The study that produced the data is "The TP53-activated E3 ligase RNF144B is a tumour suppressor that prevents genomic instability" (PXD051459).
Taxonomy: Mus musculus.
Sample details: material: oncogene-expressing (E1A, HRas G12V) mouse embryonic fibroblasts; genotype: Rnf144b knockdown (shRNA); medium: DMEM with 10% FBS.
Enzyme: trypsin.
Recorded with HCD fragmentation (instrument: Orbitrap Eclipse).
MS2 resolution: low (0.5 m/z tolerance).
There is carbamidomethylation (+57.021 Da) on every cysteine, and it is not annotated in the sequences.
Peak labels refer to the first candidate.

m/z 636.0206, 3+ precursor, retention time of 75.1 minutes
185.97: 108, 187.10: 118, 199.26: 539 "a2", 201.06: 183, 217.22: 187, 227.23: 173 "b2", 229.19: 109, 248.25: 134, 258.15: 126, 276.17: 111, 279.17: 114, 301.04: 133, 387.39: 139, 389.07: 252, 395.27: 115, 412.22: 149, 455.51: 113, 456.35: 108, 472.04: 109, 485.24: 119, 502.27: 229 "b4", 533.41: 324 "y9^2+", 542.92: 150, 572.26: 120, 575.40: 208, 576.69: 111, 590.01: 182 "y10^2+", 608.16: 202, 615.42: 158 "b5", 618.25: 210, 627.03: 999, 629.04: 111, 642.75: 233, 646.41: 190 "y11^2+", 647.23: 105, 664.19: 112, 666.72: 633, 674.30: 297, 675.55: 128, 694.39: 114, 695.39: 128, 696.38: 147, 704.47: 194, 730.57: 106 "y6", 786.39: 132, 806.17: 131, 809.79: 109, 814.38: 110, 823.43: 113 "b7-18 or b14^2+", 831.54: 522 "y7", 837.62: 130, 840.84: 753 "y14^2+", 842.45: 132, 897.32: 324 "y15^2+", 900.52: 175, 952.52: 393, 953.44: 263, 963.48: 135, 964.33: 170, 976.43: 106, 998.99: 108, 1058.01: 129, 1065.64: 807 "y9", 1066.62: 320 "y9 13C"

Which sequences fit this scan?
1. IIDCLLLPHTVLQQDK (0.99)

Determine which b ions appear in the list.
b2, b4 and b5.

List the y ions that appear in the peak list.
y6, y7, y9, y10, y11, y14 and y15.

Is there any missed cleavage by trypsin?
None.